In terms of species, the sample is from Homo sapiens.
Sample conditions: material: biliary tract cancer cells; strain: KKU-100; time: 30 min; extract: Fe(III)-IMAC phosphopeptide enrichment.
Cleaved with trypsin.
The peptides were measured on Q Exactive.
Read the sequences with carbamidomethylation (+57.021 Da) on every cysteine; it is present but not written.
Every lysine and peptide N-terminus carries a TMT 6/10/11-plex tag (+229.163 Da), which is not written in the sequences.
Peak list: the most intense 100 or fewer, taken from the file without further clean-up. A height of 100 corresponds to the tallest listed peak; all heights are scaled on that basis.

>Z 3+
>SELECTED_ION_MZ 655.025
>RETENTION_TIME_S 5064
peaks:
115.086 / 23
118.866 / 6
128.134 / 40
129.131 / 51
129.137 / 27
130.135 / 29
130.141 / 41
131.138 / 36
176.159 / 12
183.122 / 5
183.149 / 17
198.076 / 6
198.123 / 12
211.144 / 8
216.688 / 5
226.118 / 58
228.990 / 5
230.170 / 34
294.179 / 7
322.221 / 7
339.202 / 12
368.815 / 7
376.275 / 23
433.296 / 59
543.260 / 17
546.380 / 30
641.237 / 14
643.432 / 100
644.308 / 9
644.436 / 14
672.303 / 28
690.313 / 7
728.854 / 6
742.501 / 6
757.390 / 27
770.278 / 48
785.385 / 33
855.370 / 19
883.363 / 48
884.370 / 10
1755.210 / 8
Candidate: S[Phospho]EDEIPQLVPIGK, probability 0.99
PTMs: phosphorylation on S1
Monoisotopic mass: 1962.0481 Da
Bonds covered: 8 of 12
Source protein: Ribosomal L1 domain-containing protein 1 (RSL1D1, O76021)
Protein positions: 361-373
Species: Homo sapiens
Peak labels: y1 (376.28), y2 (433.30), y3 (546.38), y4 (643.43), y4++ (322.22), y5 (742.50), b3 (641.24), b4 (770.28), b5 (883.36), b3-H3PO4 (543.26), b4-H3PO4 (672.30), b5-H3PO4 (785.39), a5 (855.37), internal IP-CO (183.15), internal PQ-CO (198.12), internal IP (211.14), internal PQ (226.12), internal IPQ (339.20), intact tag (230.17), tag reporter (128.13), tag reporter (129.13), tag reporter (129.14), tag reporter (130.14), tag reporter (130.14), tag reporter (131.14), y4 iso1 (644.44), b5 iso1 (884.37)